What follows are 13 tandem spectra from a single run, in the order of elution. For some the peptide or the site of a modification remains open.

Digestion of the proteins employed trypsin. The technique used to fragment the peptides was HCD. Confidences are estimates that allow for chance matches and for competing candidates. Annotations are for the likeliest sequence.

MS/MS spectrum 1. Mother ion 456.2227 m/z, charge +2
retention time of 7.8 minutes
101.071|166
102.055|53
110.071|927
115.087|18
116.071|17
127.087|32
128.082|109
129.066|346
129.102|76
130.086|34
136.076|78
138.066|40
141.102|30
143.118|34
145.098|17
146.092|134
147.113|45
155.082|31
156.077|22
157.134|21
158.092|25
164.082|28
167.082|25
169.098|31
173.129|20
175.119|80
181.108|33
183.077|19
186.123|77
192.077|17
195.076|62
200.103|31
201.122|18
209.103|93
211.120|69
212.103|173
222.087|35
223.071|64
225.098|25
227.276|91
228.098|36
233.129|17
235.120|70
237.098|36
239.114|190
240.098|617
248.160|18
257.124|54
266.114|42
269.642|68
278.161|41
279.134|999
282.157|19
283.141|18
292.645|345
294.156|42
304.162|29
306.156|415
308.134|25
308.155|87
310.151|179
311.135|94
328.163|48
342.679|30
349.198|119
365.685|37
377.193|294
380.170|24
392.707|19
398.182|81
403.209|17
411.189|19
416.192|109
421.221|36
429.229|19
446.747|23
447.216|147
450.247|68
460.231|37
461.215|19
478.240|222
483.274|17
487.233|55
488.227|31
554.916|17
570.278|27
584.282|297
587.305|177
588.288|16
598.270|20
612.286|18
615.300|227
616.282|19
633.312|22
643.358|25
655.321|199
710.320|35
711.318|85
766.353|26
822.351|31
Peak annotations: 279.13: y2, 110.07: immonium H, 240.10: b2-NH3, 306.16: int PAH, 292.65: y5^2+, 584.28: y5, 377.19: int APAH, 615.30: b6-H2O, 478.24: b5-H2O, 655.32: y6, 239.11: b2-H2O, 310.15: b3-H2O, 101.07: a1, 447.22: p-H2O^2+, 416.19: y3, 311.14: b3-NH3, 209.10: int AH, 308.16: b6-H2O^2+, 398.18: y3-H2O, 136.08: immonium Y, 235.12: int HP, 487.23: y4, 257.12: b2, 328.16: b3, 365.69: b7^2+, 181.11: int AH-CO, 200.10: int QA, 169.10: int AP, 141.10: int AP-CO, 766.35: y7-NH3, 633.31: b6, 616.28: b6-NH3, 403.21: int PAHP
Candidate: QQAPAHPY (secure, 99%)
Formula: C41H58N12O12 | Calculated monoisotopic mass: 910.4297 Da | Precursor error: +1.2 ppm | Explained intensity: 66% | Backbone bonds with an ion: 6 of 7 | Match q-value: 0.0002

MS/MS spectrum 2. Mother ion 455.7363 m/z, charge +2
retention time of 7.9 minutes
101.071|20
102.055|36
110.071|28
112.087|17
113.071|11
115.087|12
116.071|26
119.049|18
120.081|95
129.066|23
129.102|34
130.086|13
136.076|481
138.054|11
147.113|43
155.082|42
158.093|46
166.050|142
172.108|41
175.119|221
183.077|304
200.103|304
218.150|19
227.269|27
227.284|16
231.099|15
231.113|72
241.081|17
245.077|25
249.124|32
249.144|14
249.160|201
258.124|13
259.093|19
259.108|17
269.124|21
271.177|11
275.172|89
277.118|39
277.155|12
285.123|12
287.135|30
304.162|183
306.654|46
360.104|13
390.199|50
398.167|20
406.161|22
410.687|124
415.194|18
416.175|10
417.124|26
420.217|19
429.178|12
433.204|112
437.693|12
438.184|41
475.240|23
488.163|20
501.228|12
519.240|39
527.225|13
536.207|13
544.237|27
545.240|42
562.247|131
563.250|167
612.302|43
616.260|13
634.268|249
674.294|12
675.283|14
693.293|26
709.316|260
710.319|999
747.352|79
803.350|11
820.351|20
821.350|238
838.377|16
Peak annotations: 175.12: y1, 306.65: y4^2+, 158.09: a3, 612.30: y4, 110.07: immonium H, 129.07: b2, 475.24: y3, 101.07: a2, 420.22: y7^2+, 112.09: immonium R-NH3
Candidate: AGGIHNWR (favoured, 65%)

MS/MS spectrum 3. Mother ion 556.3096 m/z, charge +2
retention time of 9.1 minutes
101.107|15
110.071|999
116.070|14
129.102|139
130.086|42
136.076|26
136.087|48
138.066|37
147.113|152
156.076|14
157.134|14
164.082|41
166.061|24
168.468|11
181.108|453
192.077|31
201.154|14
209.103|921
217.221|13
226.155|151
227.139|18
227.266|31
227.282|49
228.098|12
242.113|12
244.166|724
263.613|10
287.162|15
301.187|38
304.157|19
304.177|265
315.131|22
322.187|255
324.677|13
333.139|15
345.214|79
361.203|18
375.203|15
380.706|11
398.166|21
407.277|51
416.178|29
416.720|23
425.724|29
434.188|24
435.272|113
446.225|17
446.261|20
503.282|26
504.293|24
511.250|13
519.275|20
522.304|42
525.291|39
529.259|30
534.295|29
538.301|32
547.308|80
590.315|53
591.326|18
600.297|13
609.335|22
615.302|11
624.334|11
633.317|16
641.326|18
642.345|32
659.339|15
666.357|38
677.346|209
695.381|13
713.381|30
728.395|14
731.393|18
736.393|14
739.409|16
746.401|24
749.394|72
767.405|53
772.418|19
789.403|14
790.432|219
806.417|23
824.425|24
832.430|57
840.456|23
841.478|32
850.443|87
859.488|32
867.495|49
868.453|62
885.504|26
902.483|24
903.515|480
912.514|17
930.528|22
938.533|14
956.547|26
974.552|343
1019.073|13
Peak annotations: 110.07: immonium H, 209.10: b2, 244.17: y2, 903.52: y9, 181.11: a2, 974.55: y10, 304.18: b3-H2O, 322.19: b3, 790.43: y8, 677.35: y7, 147.11: y1, 226.16: y2-H2O, 129.10: y1-H2O, 435.27: b4, 850.44: b9-H2O, 547.31: p-H2O^2+, 345.21: y3, 749.39: b8-H2O, 868.45: b9, 767.41: b8, 590.32: y6, 407.28: a4, 522.30: b5, 130.09: y1-NH3, 666.36: b7, 425.72: b9-H2O^2+, 956.55: y10-H2O, 503.28: y5, 885.50: y9-H2O, 504.29: b5-H2O, 840.46: a9, 609.34: b6, 446.26: y4, 772.42: y8-H2O, 591.33: b6-H2O, 227.14: y2-NH3, 739.41: a8, 101.11: immonium K, 659.34: y7-H2O, 333.14: int SSGT, 375.20: b8-H2O^2+, 324.68: b7-H2O^2+
Candidate: HALISSGTTPK (secure, 99%)
Formula: C48H82N14O16 | Calculated monoisotopic mass: 1110.6033 Da | Precursor error: +1.2 ppm | Explained intensity: 83% | Backbone bonds with an ion: 10 of 10 | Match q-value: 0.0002

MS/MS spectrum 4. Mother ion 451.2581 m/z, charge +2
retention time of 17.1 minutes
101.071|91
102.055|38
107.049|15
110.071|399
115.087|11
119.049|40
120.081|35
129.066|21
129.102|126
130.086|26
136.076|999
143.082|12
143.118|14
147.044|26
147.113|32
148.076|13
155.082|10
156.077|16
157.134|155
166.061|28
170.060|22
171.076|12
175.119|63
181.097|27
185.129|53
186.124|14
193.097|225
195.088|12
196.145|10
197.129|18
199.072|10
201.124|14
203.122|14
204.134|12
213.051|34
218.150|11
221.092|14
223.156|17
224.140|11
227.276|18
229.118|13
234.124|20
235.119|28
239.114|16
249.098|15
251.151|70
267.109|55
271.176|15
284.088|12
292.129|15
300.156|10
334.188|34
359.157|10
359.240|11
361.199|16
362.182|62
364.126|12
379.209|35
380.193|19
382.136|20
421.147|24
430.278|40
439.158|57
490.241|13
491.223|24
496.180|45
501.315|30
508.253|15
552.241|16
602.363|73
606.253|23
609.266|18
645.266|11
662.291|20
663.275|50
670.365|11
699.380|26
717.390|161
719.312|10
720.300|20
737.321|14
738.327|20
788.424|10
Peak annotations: 717.39: y7, 157.13: a2, 602.36: y6, 175.12: y1, 185.13: b2, 430.28: y4, 501.32: y5, 699.38: y7-H2O, 271.18: y2-NH3, 359.24: y3, 300.16: b3
Candidate: ALDTAAAIR (secure, 99%)
Formula: C38H68N12O13 | Calculated monoisotopic mass: 900.5029 Da | Precursor error: -1.4 ppm | Explained intensity: 16% | Backbone bonds with an ion: 6 of 8 | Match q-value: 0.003

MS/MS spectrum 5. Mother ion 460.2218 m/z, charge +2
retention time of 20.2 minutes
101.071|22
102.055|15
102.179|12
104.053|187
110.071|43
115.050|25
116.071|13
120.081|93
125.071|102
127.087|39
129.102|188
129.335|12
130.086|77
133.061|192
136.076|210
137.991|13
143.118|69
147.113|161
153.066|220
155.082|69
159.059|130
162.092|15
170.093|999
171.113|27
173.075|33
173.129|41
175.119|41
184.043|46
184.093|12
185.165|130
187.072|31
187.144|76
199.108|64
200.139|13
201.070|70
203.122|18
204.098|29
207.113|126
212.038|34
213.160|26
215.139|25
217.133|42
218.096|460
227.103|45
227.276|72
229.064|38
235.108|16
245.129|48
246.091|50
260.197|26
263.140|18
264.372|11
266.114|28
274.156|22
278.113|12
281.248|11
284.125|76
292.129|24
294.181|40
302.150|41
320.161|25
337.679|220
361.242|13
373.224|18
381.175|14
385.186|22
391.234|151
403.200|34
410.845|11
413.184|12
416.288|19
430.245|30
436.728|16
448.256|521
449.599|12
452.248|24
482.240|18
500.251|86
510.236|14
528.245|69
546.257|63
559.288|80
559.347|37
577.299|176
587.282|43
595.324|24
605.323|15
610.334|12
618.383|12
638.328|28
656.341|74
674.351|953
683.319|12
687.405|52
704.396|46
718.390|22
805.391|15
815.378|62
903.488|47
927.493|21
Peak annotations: 674.35: y6, 448.26: y4, 218.10: a2, 337.68: y6^2+, 129.10: y1-H2O, 104.05: immonium M, 577.30: y5, 147.11: y1, 391.23: y3, 120.08: immonium F, 559.29: y5-H2O, 130.09: y1-NH3, 284.13: int PEG, 656.34: y6-H2O, 155.08: int GP, 528.25: int PEGPF, 199.11: int PE-CO, 246.09: b2, 245.13: int PF, 227.10: int PE, 217.13: int PF-CO, 302.15: int GPF, 294.18: y2, 127.09: int GP-CO, 229.06: b2-NH3, 403.20: y7^2+, 187.07: int EG, 430.25: y4-H2O, 266.11: int PEG-H2O, 373.22: y3-H2O, 805.39: y7, 102.06: immonium E, 381.18: int PEGP
Candidate: NMPEGPFK (secure, 99%)
Formula: C41H62N10O12S | Calculated monoisotopic mass: 918.4269 Da | Precursor error: +2.3 ppm | Explained intensity: 52% | Backbone bonds with an ion: 7 of 7 | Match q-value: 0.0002

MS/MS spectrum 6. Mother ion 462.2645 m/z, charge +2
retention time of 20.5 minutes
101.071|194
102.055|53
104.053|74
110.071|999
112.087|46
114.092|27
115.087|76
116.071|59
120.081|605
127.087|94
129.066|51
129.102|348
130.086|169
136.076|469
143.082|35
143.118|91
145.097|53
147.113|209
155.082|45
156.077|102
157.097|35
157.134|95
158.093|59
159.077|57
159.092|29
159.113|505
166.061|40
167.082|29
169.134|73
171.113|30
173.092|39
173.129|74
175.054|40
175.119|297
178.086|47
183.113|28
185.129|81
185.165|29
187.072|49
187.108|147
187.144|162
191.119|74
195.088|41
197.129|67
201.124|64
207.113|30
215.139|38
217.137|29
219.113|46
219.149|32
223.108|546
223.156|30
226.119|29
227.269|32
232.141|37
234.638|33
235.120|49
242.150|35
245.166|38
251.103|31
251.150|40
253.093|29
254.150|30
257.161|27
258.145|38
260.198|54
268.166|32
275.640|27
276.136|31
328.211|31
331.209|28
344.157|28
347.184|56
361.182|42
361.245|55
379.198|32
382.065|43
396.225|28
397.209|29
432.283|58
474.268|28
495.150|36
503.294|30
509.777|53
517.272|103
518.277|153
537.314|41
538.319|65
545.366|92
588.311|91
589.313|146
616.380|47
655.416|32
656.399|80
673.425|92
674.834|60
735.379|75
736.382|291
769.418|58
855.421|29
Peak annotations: 223.11: a2, 136.08: immonium Y, 129.10: y1-H2O, 147.11: y1, 101.07: immonium Q, 130.09: y1-NH3, 673.43: y6, 545.37: y5, 656.40: y6-NH3, 432.28: y4, 361.25: y3, 260.20: y2, 655.42: y6-H2O, 251.10: b2, 328.21: y6-H2O^2+
Candidate: SYQLATIK (probable, 90%)
Formula: C42H70N10O13 | Calculated monoisotopic mass: 922.5124 Da | Precursor error: +2.2 ppm | Explained intensity: 26% | Backbone bonds with an ion: 6 of 7 | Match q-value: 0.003

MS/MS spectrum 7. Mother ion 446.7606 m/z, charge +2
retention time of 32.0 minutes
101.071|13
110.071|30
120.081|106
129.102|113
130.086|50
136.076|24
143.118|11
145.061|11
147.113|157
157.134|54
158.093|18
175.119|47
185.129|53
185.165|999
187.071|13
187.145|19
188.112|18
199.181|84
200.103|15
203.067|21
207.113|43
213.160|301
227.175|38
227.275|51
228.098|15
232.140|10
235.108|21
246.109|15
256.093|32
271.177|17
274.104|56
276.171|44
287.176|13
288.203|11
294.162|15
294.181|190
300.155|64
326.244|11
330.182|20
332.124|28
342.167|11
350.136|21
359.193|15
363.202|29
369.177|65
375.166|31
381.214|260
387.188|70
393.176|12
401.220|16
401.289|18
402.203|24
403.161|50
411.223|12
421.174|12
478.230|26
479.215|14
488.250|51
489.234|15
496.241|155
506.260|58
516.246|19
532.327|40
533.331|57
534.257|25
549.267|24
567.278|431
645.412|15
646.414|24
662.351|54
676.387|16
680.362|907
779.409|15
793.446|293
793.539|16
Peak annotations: 185.17: a2, 680.36: y6, 567.28: y5, 213.16: b2, 793.45: y7, 381.21: y3, 294.18: y2, 147.11: y1, 496.24: y4, 129.10: y1-H2O, 120.08: immonium F, 199.18: int LL-CO, 387.19: int LADS, 300.16: int LAD, 274.10: int ADS, 157.13: int LA-CO, 662.35: y6-H2O, 185.13: int LA, 130.09: y1-NH3, 276.17: y2-H2O, 207.11: int SF-CO, 227.18: int LL, 256.09: int ADS-H2O, 363.20: y3-H2O, 332.12: int DSF-H2O, 478.23: y4-H2O, 549.27: y5-H2O, 350.14: int DSF, 235.11: int SF, 203.07: int DS, 479.22: y4-NH3, 187.07: int AD, 421.17: int ADSF, 326.24: b3
Candidate: VLLADSFK (secure, 99%)
Formula: C42H69N9O12 | Calculated monoisotopic mass: 891.5066 Da | Precursor error: +0.1 ppm | Explained intensity: 83% | Backbone bonds with an ion: 7 of 7 | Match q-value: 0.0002

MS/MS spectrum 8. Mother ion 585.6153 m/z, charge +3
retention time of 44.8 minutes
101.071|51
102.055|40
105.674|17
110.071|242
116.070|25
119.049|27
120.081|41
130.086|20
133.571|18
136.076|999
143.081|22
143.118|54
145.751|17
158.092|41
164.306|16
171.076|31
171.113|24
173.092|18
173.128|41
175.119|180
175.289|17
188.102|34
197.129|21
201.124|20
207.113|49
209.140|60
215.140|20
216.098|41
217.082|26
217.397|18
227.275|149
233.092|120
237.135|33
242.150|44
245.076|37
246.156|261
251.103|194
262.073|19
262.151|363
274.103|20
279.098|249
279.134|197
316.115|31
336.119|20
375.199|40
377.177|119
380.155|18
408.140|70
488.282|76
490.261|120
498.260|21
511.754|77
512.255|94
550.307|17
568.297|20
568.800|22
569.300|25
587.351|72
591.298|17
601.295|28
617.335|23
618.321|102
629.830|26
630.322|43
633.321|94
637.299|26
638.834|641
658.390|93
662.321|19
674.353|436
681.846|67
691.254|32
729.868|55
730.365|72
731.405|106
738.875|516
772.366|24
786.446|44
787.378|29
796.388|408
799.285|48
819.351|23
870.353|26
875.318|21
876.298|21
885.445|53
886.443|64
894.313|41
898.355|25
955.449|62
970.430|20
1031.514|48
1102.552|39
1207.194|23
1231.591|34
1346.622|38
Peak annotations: nothing assigned
Candidate: no peptide assigned

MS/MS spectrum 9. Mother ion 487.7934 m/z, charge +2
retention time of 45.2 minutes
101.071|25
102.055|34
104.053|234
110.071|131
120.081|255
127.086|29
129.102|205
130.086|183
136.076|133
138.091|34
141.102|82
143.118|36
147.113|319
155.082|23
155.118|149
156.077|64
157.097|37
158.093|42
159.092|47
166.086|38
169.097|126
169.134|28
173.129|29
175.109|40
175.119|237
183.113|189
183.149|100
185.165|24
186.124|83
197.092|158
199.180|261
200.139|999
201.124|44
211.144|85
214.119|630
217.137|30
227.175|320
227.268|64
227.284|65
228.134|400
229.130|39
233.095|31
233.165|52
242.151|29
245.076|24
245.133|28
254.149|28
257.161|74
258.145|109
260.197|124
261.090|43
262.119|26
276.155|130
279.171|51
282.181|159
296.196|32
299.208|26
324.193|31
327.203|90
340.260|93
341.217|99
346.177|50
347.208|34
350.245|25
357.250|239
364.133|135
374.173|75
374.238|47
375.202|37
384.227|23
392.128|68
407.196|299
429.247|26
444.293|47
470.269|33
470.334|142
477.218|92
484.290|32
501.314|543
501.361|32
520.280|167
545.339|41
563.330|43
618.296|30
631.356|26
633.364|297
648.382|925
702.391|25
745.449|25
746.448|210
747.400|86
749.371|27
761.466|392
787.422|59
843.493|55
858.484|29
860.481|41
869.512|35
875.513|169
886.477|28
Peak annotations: 648.38: y6, 214.12: b2, 501.31: y5, 228.13: int GGI, 761.47: y7, 120.08: immonium F, 175.12: y1, 875.51: y8, 197.09: b2-NH3, 327.20: b3, 186.12: a2, 257.16: y2-NH3, 444.29: y4, 158.09: y1-NH3, 375.20: int NIF, 484.29: y5-NH3, 858.48: y8-NH3, 631.36: y6-NH3, 299.21: a3, 262.12: int FGG
Candidate: VNIFGGIVR (secure, 99%)
Formula: C45H75N13O11 | Calculated monoisotopic mass: 973.5709 Da | Precursor error: +1.4 ppm | Explained intensity: 35% | Backbone bonds with an ion: 6 of 8 | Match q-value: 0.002

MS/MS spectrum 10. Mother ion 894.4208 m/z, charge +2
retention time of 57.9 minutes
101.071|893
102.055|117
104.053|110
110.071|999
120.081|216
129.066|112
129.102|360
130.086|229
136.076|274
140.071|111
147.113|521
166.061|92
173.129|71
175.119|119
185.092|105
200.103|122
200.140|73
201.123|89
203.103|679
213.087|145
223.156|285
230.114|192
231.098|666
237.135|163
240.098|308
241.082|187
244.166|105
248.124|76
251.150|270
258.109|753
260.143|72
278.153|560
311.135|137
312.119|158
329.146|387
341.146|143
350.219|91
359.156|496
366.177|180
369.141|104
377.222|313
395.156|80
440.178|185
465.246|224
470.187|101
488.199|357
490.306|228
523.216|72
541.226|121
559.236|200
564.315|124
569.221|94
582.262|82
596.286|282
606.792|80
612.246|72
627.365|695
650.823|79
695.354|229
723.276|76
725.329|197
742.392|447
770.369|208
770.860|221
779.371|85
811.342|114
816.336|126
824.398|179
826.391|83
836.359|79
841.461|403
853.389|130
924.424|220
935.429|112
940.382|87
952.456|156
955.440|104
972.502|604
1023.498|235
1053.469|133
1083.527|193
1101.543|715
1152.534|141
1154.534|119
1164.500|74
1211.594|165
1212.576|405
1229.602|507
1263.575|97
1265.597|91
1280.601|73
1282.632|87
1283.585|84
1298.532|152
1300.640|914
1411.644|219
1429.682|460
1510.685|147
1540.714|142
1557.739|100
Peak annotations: 110.07: immonium H, 1300.64: y11, 101.07: immonium Q, 258.11: int EQ, 1101.54: y9, 627.37: y5, 203.10: a2, 231.10: b2, 972.50: y8, 278.15: y2, 147.11: y1, 1229.60: y10, 359.16: b3, 1429.68: y12, 742.39: y6, 1212.58: y10-NH3, 841.46: y7, 329.15: int QEA, 129.10: y1-H2O, 488.20: b4, 377.22: y3, 240.10: int EQ-H2O, 223.16: int HL-CO, 251.15: int HL, 130.09: y1-NH3, 490.31: y4, 465.25: int VDHL, 770.86: y13-NH3^2+, 770.37: y13-H2O^2+, 559.24: b5, 1083.53: y9-H2O, 230.11: int EQ-CO, 366.18: int DHL, 1211.59: y10-H2O, 1298.53: b11, 1510.69: b13, 213.09: b2-H2O, 341.15: b3-H2O, 1540.71: y13-NH3, 311.14: int QEA-H2O, 816.34: b7, 200.10: int AQ, 541.23: b5-H2O, 102.06: immonium E, 104.05: immonium M, 470.19: b4-H2O, 1557.74: y13, 350.22: int HLV, 1282.63: y11-H2O, 779.37: y13^2+, 606.79: y10-NH3^2+, 650.82: y11^2+, 260.14: y2-H2O
Candidate: TEQEAQEMVDHLVMK (secure, 99%)
Formula: C74H122N20O27S2 | Calculated monoisotopic mass: 1786.8230 Da | Precursor error: +2.3 ppm | Explained intensity: 74% | Backbone bonds with an ion: 13 of 14 | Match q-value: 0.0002

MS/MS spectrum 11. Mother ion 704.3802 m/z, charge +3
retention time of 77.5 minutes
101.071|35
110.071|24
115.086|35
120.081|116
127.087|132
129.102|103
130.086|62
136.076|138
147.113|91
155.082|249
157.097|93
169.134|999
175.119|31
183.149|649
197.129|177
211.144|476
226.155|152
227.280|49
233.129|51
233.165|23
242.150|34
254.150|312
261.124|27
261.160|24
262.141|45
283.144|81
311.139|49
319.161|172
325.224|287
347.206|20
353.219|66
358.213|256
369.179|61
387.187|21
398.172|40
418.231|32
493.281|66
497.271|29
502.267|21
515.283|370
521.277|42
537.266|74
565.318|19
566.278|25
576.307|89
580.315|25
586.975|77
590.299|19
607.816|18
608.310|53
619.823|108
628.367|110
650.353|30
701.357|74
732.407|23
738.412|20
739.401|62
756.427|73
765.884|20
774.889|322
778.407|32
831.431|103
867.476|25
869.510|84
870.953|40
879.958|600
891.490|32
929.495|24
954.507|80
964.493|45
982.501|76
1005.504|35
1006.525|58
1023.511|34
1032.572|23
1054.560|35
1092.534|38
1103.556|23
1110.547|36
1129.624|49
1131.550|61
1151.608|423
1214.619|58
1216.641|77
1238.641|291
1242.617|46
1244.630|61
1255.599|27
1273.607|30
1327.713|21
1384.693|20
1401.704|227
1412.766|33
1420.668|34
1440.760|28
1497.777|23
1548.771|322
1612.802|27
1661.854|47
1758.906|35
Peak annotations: nothing assigned
Candidate: no peptide assigned

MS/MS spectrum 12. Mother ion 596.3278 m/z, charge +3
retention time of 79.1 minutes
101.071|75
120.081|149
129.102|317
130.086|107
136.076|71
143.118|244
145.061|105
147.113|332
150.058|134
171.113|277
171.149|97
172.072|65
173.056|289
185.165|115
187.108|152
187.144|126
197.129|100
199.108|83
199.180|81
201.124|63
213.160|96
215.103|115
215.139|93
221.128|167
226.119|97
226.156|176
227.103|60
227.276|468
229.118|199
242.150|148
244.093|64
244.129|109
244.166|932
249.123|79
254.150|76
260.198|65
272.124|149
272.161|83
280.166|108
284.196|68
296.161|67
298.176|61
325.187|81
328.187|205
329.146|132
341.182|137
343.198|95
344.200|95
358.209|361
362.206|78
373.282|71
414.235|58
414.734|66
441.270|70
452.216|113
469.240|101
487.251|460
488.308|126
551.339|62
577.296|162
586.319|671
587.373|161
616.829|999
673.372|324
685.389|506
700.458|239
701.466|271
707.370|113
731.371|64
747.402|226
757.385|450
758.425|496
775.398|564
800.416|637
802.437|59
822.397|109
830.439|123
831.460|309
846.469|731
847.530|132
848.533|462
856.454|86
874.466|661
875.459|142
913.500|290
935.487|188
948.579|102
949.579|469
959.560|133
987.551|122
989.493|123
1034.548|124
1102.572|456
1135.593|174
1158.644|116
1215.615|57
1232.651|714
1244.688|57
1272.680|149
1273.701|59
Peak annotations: nothing assigned
Candidate: unassigned

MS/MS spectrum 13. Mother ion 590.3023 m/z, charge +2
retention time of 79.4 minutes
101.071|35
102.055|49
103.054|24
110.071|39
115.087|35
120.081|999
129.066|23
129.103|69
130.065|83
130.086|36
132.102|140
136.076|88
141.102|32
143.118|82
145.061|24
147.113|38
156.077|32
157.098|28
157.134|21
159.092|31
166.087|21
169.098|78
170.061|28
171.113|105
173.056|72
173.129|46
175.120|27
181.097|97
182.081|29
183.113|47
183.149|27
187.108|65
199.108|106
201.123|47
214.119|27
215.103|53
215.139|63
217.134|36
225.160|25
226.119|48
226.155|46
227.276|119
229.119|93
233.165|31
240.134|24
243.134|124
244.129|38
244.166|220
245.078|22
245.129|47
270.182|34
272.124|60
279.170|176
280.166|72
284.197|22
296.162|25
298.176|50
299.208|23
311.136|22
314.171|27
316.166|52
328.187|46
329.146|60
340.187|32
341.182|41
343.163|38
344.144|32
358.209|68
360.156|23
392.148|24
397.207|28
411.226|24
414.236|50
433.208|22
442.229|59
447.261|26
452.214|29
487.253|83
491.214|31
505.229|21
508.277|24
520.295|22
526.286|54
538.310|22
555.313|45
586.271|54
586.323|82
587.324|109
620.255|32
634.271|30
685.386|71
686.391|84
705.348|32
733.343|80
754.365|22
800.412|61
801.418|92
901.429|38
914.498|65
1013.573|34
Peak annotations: 120.08: immonium F, 279.17: y2, 132.10: y1, 243.13: b2, 733.34: b6, 215.14: a2, 586.27: b5, 316.17: int FPA, 102.06: immonium E, 901.43: b8, 344.14: int VED, 705.35: a6, 491.21: int VEDF, 447.26: y4, 392.15: int EDF, 360.16: int DFP
Candidate: IEVEDFPAFI (uncertain, 60%)